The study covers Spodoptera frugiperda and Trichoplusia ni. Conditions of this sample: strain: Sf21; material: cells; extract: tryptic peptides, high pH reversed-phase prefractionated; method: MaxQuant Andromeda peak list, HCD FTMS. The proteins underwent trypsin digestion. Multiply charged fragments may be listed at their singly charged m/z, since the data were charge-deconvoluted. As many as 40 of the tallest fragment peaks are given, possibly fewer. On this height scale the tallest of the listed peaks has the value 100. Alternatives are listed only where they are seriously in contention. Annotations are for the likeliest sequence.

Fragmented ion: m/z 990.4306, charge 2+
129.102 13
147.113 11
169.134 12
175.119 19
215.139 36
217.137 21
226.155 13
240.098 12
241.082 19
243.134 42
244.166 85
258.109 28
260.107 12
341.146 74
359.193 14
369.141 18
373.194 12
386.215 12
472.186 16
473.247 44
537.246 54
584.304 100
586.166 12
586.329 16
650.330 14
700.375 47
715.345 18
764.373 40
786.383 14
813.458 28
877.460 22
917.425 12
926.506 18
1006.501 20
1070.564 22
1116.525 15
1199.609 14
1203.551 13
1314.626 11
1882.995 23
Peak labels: 537.246 -> y4, 700.375 -> y6-CH4SO, 473.247 -> y4-CH4SO, 243.134 -> b2, 764.373 -> y6, 215.139 -> a2, 813.458 -> y7-CH4SO, 1070.564 -> y9-CH4SO, 877.460 -> y7, 1006.501 -> y8, 175.119 -> y1, 586.329 -> y5-CH4SO, 650.330 -> y5, 1199.609 -> y10-CH4SO, 386.215 -> y3-CH4SO, 1314.626 -> y11-CH4SO
Matches:
#1 IEEDDDEQEINISQM[+15.9949]R [0.90]
Precursor error: +2.1 ppm
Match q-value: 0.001
Precursor neutral mass: 1978.847 Da
Likely interfering peptide: IMQEQM[+15.9949]SGAAMAMPQDPK (2+, m/z 990.44): 147.113 -> y1, 244.166 -> y2, 359.193 -> y3, 584.304 -> y5, 715.345 -> y6, 786.383 -> y7, 917.425 -> y8, 1116.525 -> y11, 1203.551 -> y12